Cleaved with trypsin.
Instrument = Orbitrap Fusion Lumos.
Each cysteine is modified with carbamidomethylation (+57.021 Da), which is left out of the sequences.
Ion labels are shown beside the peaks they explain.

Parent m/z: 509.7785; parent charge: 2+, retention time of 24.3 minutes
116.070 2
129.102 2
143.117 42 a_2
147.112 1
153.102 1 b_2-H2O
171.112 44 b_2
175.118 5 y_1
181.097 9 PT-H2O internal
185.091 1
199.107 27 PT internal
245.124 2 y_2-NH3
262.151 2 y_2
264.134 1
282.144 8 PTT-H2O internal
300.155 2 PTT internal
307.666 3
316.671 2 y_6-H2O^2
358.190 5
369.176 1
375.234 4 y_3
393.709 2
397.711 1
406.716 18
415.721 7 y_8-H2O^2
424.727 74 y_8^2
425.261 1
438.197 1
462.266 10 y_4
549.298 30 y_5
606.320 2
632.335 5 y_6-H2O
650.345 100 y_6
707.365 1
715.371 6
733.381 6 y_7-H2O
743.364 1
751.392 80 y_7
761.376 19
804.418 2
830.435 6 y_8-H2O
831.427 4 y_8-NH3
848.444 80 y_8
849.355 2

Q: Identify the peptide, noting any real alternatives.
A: AVPTTSSISR
Confidence: firm
Runners-up: n/a

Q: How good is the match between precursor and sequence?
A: That is an error of -3.0 ppm, since the calculated m/z is 509.7800.

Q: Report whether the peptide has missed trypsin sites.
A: There are none.

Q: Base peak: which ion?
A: The annotation at m/z 650.345 is y_6, which stands for the last 6 residues (TSSISR), charge 1+.